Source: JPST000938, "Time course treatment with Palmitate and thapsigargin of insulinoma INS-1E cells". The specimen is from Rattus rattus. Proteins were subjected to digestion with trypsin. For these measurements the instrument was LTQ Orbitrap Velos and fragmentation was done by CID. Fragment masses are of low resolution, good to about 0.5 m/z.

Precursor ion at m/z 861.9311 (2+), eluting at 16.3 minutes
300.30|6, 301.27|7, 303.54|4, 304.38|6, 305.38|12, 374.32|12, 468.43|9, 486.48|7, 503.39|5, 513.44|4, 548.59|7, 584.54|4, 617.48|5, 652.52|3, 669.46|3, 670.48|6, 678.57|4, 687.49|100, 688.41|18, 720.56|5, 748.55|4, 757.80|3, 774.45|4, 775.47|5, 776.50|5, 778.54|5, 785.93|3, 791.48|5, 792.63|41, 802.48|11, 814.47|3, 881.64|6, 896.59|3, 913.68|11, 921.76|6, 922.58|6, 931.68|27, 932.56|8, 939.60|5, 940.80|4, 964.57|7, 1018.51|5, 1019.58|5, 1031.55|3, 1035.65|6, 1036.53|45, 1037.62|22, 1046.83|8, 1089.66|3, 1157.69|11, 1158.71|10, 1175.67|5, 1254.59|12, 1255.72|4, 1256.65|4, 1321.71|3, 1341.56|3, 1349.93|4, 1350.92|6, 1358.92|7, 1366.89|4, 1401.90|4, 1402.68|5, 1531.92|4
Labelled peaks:
* 687.49 = y6
* 1036.53 = b6
* 792.63 = b4
* 931.68 = y8
* 1037.62 = b6 13C
* 688.41 = y6 13C
* 374.32 = y3
* 913.68 = y8-18
* 1157.69 = y10-18
* 802.48 = y7
* 1158.71 = y10-18 13C
* 932.56 = y8 13C
* 1046.83 = y9
* 548.59 = b2
* 486.48 = y4-17
* 921.76 = b5
* 670.48 = y6-17
* 775.47 = b4-17
* 1175.67 = y10
* 1019.58 = b6-17
* 503.39 = y4
* 1018.51 = b6-18
* 1349.93 = b9
* 1531.92 = b11-17
* 774.45 = b4-18
* 669.46 = y6-18
* 1089.66 = b7-18
Ranking:
- (+304.21)-SREDEDALEQAR (confident)
Elemental formula: C62[13C]7H115N22[15N]O28 | Calculated monoisotopic mass: 1721.8487 Da | Precursor error: -0.6 ppm | Cleavages seen: 7 of 11 | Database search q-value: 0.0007 | Protein: Bromodomain containing 4 (Brd4, D3ZGX8) | Position in protein: 1518-1529 | Measured neutral mass: 1721.848 Da | Stretches of unproven order: S1-R2, A7-L8, Q10-R12